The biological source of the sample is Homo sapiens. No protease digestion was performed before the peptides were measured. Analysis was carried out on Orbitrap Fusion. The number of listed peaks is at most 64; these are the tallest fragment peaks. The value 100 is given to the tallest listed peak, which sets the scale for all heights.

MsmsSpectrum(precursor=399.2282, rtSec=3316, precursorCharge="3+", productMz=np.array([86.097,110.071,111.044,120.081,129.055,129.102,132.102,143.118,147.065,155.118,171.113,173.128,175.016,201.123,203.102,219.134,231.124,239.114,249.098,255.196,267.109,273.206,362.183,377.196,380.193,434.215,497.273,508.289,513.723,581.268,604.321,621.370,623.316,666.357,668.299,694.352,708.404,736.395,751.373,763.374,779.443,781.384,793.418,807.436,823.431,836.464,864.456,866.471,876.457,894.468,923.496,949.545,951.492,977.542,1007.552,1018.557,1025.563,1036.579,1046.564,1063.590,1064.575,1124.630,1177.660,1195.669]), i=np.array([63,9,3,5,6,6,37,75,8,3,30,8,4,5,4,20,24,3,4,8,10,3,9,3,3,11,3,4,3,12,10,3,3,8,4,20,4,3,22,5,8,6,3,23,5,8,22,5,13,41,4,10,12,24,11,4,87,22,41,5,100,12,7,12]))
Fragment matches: y1 (132.102); y2 (219.134); y9 (1025.563); y10 (1124.630); b2 (171.113); b7 (751.373); b8 (864.456); b9 (977.542); b10 (1064.575); y2-H2O (201.123); y9-H2O (1007.552); b6-H2O (604.321); b10-H2O (1046.564); a2 (143.118); a8 (836.464); a9 (949.545); a10 (1036.579); parent (1195.669); int HE-CO (239.114); int HE-H2O (249.098); int HE (267.109); int HEL-H2O (362.183); int HEL (380.193); int KHEL (508.289); imm. L/I (86.097); imm. H (110.071)
Suggested sequence: AVADKHELLSL
Chance of being right: 99%
Could also be: none found
Mods: none | Error: +1.6 ppm | Intensity explained: 69% | Backbone bonds with an ion: 6 of 10 | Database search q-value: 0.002 | From protein: Eukaryotic translation initiation factor 3 subunit H (EIF3H, O15372) | Residues: 223-233 | Observed mass: 1194.663 Da